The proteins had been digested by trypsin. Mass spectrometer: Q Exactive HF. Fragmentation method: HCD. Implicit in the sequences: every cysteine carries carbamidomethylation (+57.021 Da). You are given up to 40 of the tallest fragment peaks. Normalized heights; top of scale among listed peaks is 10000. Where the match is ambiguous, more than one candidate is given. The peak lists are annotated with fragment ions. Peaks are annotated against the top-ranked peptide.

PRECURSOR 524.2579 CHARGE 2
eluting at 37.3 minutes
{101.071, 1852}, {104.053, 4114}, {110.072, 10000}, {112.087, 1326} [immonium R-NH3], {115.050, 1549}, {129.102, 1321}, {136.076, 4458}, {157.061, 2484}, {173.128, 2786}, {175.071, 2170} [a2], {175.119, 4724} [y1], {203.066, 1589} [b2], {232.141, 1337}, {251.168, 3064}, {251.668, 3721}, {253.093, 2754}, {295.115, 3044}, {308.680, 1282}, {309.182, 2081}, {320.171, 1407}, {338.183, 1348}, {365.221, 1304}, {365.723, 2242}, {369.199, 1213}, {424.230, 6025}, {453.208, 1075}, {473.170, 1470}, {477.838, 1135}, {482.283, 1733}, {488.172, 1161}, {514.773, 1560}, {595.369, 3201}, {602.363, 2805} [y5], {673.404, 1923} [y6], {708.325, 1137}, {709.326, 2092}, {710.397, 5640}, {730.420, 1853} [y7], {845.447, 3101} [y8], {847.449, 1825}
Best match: SDN(+0.98)GASNLLR (0.99)
Elemental formula: C41H70N14O18
Theoretical neutral mass: 1046.4993 Da
Matched intensity: 19%
Backbone bonds with an ion: 5 of 9
Neutral mass: 1046.501 Da
Order taken from the database: S1-D2, S6-L9